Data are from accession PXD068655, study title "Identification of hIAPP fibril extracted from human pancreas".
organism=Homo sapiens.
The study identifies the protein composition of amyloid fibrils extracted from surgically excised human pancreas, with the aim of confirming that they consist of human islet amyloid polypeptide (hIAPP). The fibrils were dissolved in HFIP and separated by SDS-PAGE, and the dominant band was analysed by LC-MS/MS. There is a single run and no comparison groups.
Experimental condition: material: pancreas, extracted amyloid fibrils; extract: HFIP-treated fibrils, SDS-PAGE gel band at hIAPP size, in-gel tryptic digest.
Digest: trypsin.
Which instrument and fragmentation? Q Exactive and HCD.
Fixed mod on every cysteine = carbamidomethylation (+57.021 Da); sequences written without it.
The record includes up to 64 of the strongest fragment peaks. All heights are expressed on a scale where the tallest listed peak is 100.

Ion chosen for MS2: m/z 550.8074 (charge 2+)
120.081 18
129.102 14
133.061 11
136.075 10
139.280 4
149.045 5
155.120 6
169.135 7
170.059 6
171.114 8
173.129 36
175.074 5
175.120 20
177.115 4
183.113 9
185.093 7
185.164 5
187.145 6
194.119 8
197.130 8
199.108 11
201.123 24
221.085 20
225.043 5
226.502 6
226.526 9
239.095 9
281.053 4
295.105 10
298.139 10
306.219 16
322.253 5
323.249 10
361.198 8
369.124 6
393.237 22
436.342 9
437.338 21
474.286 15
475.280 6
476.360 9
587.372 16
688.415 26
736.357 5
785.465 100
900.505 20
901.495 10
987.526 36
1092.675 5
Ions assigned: y1 +R (175.120); y2 +W (361.198); y3 +L (474.286); y4 +I (587.372); y5 +T (688.415); y6 +P (785.465); y6^2 (393.237); y7 +D (900.505); y8 +S (987.526); b2 +IS (201.123); b2-H2O (183.113); b3-H2O (298.139); a2 (173.129); internal PT-CO (171.114); internal PT (199.108)
Matches:
1) ISDPTILWR (99%)
Bonds covered: 8 of 8; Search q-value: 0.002; Organism: Homo sapiens